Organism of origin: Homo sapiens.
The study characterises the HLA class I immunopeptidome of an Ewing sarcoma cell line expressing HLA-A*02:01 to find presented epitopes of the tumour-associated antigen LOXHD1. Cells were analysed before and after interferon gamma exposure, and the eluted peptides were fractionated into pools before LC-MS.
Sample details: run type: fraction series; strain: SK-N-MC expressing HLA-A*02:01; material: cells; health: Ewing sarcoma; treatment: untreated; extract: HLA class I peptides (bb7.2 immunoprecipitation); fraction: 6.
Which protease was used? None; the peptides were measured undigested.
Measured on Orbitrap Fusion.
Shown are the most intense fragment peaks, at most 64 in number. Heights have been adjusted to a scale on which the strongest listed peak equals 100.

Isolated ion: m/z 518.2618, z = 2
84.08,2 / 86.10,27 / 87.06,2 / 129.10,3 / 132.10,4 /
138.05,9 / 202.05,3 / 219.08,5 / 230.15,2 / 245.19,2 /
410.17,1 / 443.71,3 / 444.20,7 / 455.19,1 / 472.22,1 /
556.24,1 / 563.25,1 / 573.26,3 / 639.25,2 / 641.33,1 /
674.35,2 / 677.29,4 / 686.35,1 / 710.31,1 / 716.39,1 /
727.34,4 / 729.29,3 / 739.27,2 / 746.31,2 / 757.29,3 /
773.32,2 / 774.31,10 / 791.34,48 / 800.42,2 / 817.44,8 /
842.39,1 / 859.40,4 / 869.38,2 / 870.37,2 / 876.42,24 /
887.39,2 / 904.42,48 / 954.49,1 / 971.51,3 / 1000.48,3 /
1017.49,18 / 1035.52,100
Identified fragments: y1 at 132.10; y2 at 245.19; y6 at 716.39; y7 at 817.44; b2 at 219.08; b5 at 563.25; b6 at 677.29; b7 at 791.34; b8 at 904.42; y7-NH3 at 800.42; b7-CH4SO at 727.34; b7-H2O at 773.32; b7-NH3 at 774.31; b8-NH3 at 887.39; b8-H2O++ at 443.71; b8-NH3++ at 444.20; a8 at 876.42; precursor at 1035.52; internal TK at 230.15; internal KDNN at 472.22; immonium K-NH3 at 84.08; immonium L/I at 86.10; immonium N at 87.06
Peptide: AM(+15.99)TKDNNLL (0.99)
Modifications: oxidation on M2
Elemental formula: C42H74N12O16S
Error: +2.3 ppm
Bonds covered: 6 of 8
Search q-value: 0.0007
Measured neutral mass: 1034.509 Da